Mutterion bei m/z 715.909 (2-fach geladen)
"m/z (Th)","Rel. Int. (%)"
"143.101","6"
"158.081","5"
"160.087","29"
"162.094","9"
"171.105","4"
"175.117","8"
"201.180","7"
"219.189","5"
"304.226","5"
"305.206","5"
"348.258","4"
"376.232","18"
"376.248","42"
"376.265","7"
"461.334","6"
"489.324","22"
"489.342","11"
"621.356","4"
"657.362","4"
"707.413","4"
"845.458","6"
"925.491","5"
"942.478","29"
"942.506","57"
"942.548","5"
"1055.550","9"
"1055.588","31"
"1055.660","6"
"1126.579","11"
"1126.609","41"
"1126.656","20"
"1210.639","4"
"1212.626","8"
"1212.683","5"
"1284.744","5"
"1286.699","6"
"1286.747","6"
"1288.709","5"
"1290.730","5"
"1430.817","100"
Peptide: (itraq8)-ALPSTGPQSLR (prob. 0.99)
Explained intensity: 39%
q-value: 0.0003
From protein: Sorting nexin-30 (Snx30, Q8CE50)
Residues: 8-18
Observed mass: 1429.803 Da
Order taken from the database: S4-T5, G6-L10
Interpreted peaks:
175.12 → y1
657.36 → y6
845.46 → y8
942.51 → y9
1055.59 → y10
376.25 → b1
489.34 → b2
925.49 → y9-17
1126.61 → b9-17
348.26 → a1
461.33 → a2
707.41 → precursor-17(2+)

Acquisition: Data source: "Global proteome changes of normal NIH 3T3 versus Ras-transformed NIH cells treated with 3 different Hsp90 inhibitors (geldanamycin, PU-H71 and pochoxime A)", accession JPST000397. Source species: Mus musculus. Sample details: material: cultured fibroblast cells; time: 24 h treatment; medium: DMEM with 10% fetal bovine serum; mixed in run: normal NIH-3T3 and Ras-transformed NIH-3T3 cells treated with vehicle (DMSO), geldanamycin, PU-H71 or pochoxime A. Digestion of the proteins employed trypsin. MS used: TripleTOF 5600.